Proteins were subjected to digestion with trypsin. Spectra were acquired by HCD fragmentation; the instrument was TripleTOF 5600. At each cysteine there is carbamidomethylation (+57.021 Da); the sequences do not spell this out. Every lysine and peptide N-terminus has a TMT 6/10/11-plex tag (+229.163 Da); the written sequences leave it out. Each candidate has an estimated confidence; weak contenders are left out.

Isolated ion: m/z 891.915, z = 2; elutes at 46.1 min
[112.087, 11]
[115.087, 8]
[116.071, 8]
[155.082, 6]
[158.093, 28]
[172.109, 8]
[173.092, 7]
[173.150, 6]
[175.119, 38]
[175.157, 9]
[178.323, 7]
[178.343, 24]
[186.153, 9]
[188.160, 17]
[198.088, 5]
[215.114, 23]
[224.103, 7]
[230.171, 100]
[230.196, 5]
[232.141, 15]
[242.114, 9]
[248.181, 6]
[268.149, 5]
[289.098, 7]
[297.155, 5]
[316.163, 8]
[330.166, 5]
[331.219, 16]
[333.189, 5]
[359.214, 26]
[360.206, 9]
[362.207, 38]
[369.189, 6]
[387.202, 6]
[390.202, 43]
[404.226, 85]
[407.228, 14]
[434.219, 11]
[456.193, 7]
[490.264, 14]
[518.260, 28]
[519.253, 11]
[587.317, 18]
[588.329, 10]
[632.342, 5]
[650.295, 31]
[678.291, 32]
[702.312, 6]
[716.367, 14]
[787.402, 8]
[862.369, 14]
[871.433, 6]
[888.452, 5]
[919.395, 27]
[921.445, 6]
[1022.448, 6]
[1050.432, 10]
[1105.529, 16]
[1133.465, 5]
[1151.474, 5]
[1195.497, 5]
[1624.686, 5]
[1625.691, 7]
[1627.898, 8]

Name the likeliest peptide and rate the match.
CQCPSGMTLDATGR (0.99)

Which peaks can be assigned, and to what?
intact tag: 230.171
y4: 404.226
b1: 390.202
y1: 175.119
a1: 362.207
b3: 678.291
a3: 650.295
y1-NH3: 158.093
b2: 518.260
b6: 919.395
y2-NH3: 215.114
y11: 1105.529
y2: 232.141
b5: 862.369
a2: 490.264
imm. R-NH3: 112.087
y5: 519.253
b7: 1050.432
internal PSG: 242.114
y3-NH3: 316.163
internal QC: 289.098
internal PSG-H2O: 224.103
internal AT: 173.092
internal AT-H2O: 155.082
y4-NH3: 387.202
a7: 1022.448
y9: 921.445
y6: 632.342
b8-H2O: 1133.465
internal TLD: 330.166
y3: 333.189
Another precursor seems to contribute: ELDEATESNEAMGR/2 at m/z 890.92, with y4 434.219, b4 716.367, b5 787.402, b6 888.452